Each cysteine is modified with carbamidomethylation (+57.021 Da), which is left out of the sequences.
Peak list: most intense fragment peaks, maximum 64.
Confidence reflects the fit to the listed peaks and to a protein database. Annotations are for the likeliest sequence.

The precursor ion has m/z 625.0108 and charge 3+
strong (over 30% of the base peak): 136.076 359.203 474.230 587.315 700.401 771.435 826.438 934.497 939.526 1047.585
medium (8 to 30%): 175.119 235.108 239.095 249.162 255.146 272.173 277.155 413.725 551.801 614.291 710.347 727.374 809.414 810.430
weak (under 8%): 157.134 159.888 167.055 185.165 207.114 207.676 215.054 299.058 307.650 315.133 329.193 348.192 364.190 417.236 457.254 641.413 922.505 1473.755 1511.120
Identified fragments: y1 +R 175.119 | y2 +P 272.173 | y3 +S 359.203 | y4 +D 474.230 | y5 +L 587.315 | y6 +L 700.401 | y7 +A 771.435 | y8 +Y 934.497 | y9 +I 1047.585 | b3 +AQD 315.133 | b5 +K[Carbamyl]Q 614.291 | b5++ 307.650 | b6 +L 727.374 | b6++ 364.190 | b7 +V 826.438 | b7++ 413.725 | b8 +I 939.526 | b9++ +Y 551.801 | y2-NH3 255.146 | b4-NH3++ 235.108 | b6-NH3 710.347 | b7-NH3 809.414 | b8-NH3 922.505 | int(IY-CO) 249.162 | int(IY) 277.155 | int(IYA) 348.192 | imm(Y) 136.076
Assignment: AQDK[Carbamyl]QLVIYALLDSPR
Confidence: 0.55
Close rivals: [Carbamyl]-AQDKQLVIYALLDSPR [0.30]; anything else [0.15]
Positional isomers that this scan does not fully resolve.
Precursor neutral mass: 1872.011 Da

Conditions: Taxon: Pseudomonas aeruginosa BWHPSA046. Conditions of this sample: strain: PAO1; material: total cell lysate; extract: streptavidin enrichment of desthiobiotin-clicked proteins. The proteins underwent trypsin digestion. Acquisition instrument: Q Exactive Plus. Fragment peaks have been charge-reduced to 1+ wherever their charge could be determined.